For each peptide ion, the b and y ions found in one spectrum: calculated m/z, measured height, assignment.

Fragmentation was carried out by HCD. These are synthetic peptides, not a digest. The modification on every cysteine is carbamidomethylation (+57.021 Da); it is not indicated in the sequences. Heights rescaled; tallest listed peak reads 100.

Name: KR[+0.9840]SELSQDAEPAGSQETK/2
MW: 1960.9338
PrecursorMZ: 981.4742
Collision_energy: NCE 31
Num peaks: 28
147.113 3 y1
248.160 14 y2
286.187 6 b2
373.219 2 b3
377.203 7 y3
502.262 3 b4
505.262 5 y4
592.294 7 y5
615.346 7 b5
649.315 16 y6
702.378 3 b6
720.352 5 y7
817.405 100 y8
830.437 4 b7
908.421 1 b17^2
917.427 2 y17^2
945.464 12 b8
946.448 15 y9
1016.501 5 b9
1017.485 29 y10
1132.512 16 y11
1145.543 22 b10
1260.570 8 y12
1313.633 3 b12
1347.602 23 y13
1460.686 7 y14
1589.729 2 y15
1676.761 16 y16

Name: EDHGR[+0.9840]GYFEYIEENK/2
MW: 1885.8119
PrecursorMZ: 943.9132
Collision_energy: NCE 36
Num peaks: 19
147.113 36 y1
245.077 1 b2
261.156 100 y2
382.136 66 b3
390.198 32 y3
439.157 37 b4
519.241 70 y4
596.242 6 b5
632.325 31 y5
653.264 5 b6
795.388 28 y6
816.327 12 b7
924.431 14 y7
963.396 9 b8
1071.499 17 y8
1092.438 22 b9
1234.563 3 y9
1255.501 10 b10
1291.584 36 y10

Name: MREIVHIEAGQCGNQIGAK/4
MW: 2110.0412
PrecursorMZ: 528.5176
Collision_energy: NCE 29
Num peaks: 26
147.113 15 y1
218.150 9 y2
275.171 49 y3
383.705 25 b6^2
388.255 27 y4
422.220 4 b11^3
424.208 13 y8^2
440.247 15 b7^2
475.564 3 b12^3
504.768 42 b8^2
516.314 19 y5
540.287 51 b9^2
568.798 83 b10^2
575.272 9 b15^3
629.344 16 b5
630.357 33 y6
632.827 100 b11^2
687.378 55 y7
712.842 8 b12^2
741.353 8 b13^2
741.860 7 y14^2
766.403 15 b6
798.375 9 b14^2
847.409 28 y8
862.404 12 b15^2
879.487 8 b7

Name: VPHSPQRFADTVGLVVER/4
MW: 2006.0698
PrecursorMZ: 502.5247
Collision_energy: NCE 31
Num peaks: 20
175.119 16 y1
197.128 5 b2
202.119 2 y3^2
251.653 8 y4^2
304.162 18 y2
308.195 2 y5^2
334.187 6 b3
403.230 75 y3
412.876 3 b11^3
421.219 5 b4
502.298 100 y4
568.286 16 b10^2
615.382 10 y5
618.810 50 b11^2
646.331 2 b6
668.344 6 b12^2
672.404 47 y6
696.855 53 b13^2
753.397 10 b14^2
1392.702 2 b13

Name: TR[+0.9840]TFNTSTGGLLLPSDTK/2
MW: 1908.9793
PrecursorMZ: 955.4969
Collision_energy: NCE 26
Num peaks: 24
248.160 4 y2
259.140 13 b2
360.188 8 b3
363.187 1 y3
450.219 2 y4
507.256 2 b4
547.272 100 y5
621.299 3 b5
660.356 19 y6
722.347 3 b6
773.440 7 y7
826.430 2 y16^2
886.524 2 y8
943.546 4 y9
1000.567 10 y10
1101.615 7 y11
1137.553 3 b11
1188.647 14 y12
1250.638 4 b12
1289.695 8 y13
1363.722 8 b13
1403.738 8 y14
1550.806 5 y15
1651.854 9 y16

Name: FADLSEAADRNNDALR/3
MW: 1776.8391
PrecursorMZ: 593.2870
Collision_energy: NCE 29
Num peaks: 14
175.119 2 y1
219.113 12 b2
334.140 17 b3
359.240 5 y3
429.731 6 y7^2
447.224 1 b4
487.244 1 y8^2
522.763 3 y9^2
558.281 9 y10^2
622.803 13 y11^2
666.319 54 y12^2
722.861 26 y13^2
780.374 100 y14^2
815.893 40 y15^2

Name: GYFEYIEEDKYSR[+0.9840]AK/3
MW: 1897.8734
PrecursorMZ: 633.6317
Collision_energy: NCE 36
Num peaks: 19
147.113 45 y1
218.150 100 y2
221.092 70 b2
368.160 17 b3
375.235 4 y3
434.730 3 y7^2
462.267 22 y4
497.203 4 b4
499.251 4 y8^2
563.772 13 y9^2
620.314 21 y10^2
625.330 21 y5
701.846 18 y11^2
753.425 10 y6
766.367 9 y12^2
868.452 15 y7
997.495 21 y8
1126.537 26 y9
1239.622 5 y10

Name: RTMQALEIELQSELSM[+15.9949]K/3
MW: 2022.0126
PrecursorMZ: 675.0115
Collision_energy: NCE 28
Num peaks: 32
147.113 4 y1
259.131 2 b4^2
294.148 9 y2
294.650 6 b5^2
351.192 8 b6^2
381.180 25 y3
389.197 1 b3
415.713 21 b7^2
419.702 4 y7^2
472.255 16 b8^2
476.244 7 y8^2
494.264 14 y4
517.255 9 b4
536.776 20 b9^2
588.292 36 b5
593.318 5 b10^2
597.308 1 y10^2
623.307 10 y5
657.348 2 b11^2
700.864 4 b12^2
701.376 31 b6
710.339 53 y6
830.419 100 b7
838.398 38 y7
943.503 31 b8
951.482 30 y8
1072.546 69 b9
1080.524 21 y9
1185.630 13 b10
1193.608 10 y10
1313.688 2 b11
1322.651 5 y11

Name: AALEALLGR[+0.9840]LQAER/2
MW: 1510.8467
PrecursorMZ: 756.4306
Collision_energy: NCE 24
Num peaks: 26
143.081 1 b2
175.119 9 y1
256.166 9 b3
304.162 11 y2
375.199 27 y3
385.208 15 b4
456.245 29 b5
503.257 25 y4
564.330 2 y10^2
569.329 63 b6
616.341 26 y5
628.852 3 y11^2
682.413 47 b7
685.394 4 y12^2
739.435 12 b8
773.426 15 y6
830.448 100 y7
896.520 6 b9
943.532 38 y8
1009.604 6 b10
1056.616 16 y9
1127.653 11 y10
1137.663 4 b11
1208.700 2 b12
1256.696 3 y11
1337.742 1 b13

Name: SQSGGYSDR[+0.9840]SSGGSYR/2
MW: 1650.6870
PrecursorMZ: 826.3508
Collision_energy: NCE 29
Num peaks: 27
175.119 11 y1
216.098 100 b2
303.130 25 b3
338.182 9 y2
360.151 4 b4
417.173 8 b5
425.214 7 y3
482.236 12 y4
536.736 2 y10^2
539.257 32 y5
580.236 12 b6
618.268 3 y11^2
626.289 44 y6
646.779 1 y12^2
667.268 5 b7
675.289 4 y13^2
713.321 93 y7
718.805 25 y14^2
782.295 10 b8
782.835 3 y15^2
870.406 29 y8
985.433 31 y9
1072.465 76 y10
1235.529 19 y11
1292.550 19 y12
1349.572 33 y13
1436.604 56 y14

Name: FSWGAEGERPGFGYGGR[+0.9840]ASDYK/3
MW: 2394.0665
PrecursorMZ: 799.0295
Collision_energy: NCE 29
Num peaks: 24
147.113 8 y1
235.108 18 b2
310.176 59 y2
425.203 5 y3
478.208 2 b4
512.235 11 y4
549.246 1 b5
583.272 19 y5
688.318 4 y13^2
766.368 8 y14^2
797.379 2 y7
830.889 5 y15^2
854.400 8 y8
859.400 41 y16^2
923.921 38 y17^2
959.440 30 y18^2
987.951 100 y19^2
1017.464 2 y9
1020.453 2 b9
1074.485 5 y10
1080.990 27 y20^2
1124.506 14 y21^2
1124.988 21 b21^2
1375.628 3 y13

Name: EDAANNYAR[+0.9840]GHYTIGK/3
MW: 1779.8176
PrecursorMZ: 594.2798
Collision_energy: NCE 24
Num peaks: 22
147.113 2 y1
204.134 7 y2
245.077 17 b2
316.114 9 b3
317.218 2 y3
387.151 4 b4
388.208 12 y7^2
418.266 3 y4
466.751 9 y8^2
501.194 1 b5
502.270 29 y9^2
581.329 3 y5
583.801 36 y10^2
640.823 59 y11^2
697.844 100 y12^2
718.388 2 y6
733.363 43 y13^2
768.881 37 y14^2
775.410 11 y7
826.395 7 y15^2
932.495 3 y8
1003.532 4 y9